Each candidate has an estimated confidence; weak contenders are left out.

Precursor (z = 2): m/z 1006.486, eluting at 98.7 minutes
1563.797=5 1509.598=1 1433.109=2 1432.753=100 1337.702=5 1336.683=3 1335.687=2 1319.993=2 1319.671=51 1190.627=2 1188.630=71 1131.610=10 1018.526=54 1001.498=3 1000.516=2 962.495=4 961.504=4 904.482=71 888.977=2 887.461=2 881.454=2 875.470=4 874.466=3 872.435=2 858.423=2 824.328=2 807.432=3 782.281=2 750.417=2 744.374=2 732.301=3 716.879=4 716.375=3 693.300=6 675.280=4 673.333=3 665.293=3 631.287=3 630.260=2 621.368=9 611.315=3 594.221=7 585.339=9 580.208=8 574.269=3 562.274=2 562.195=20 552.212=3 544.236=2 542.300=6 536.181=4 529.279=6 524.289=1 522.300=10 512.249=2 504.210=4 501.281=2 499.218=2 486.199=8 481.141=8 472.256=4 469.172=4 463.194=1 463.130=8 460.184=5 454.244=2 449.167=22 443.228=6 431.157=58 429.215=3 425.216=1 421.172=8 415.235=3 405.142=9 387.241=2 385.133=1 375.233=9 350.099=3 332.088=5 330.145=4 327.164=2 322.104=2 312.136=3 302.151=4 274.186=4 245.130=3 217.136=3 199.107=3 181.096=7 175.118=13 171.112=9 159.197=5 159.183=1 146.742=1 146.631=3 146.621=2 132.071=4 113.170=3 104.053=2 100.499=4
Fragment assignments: 175.118 (y1) | 274.186 (y2) | 375.233 (y3) | 522.300 (y4) | 621.368 (y5) | 750.417 (y6) | 807.432 (y7) | 904.482 (y8) | 1018.526 (y9) | 1131.610 (y10) | 1188.630 (y11) | 1319.671 (y12) | 1432.753 (y13) | 716.879 (y13(2+)) | 1563.797 (y14) | 881.454 (y16(2+)) | 449.167 (b4) | 580.208 (b5) | 824.328 (b7) | 887.461 (y8-17) | 1000.516 (y9-18) | 1001.498 (y9-17) | 431.157 (b4-18) | 562.195 (b5-18) | 675.280 (b6-18) | 421.172 (a4) | 552.212 (a5) | 171.112 (int. GL) | 181.096 (int. PT-18) | 199.107 (int. PT) | 217.136 (int. ML-28) | 245.130 (int. ML) | 302.151 (int. LMG) | 312.136 (int. PTM-18) | 330.145 (int. PTM) | 332.088 (int. C[Trioxidation]PT-18) | 350.099 (int. C[Trioxidation]PT) | 415.235 (int. LMGL) | 443.228 (int. PTML) | 481.141 (int. C[Trioxidation]PTM) | 574.269 (int. PTMLM) | 631.287 (int. PTMLMG) | 104.053 (M immonium)
Potential peptides:
1) VC[Trioxidation]PTMLMGLNPGEVFTVR, very likely
Mods: trioxidation on C2; Calculated mass: 2010.9577 Da; Backbone bonds with an ion: 15 of 17; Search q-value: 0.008; Source protein: carbonic anhydrase (AXG93_1865s1160, A0A176WG83); Protein positions: 189-206; Order not fixed by the main ion series: V1-C2, P3-T4

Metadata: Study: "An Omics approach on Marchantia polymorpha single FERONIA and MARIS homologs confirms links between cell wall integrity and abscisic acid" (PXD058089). The sample was sourced from Marchantia polymorpha. Sample details: run type: fraction series; material: thallus with rhizoids; pooled conditions: Tak-1, Tak-2, Mpfer-1, Mpmri-1; extract: strong cation exchange fractionation; fraction: SCX fraction 5. Digestion: trypsin. MS/MS on Q Exactive Plus, fragmentation by HCD.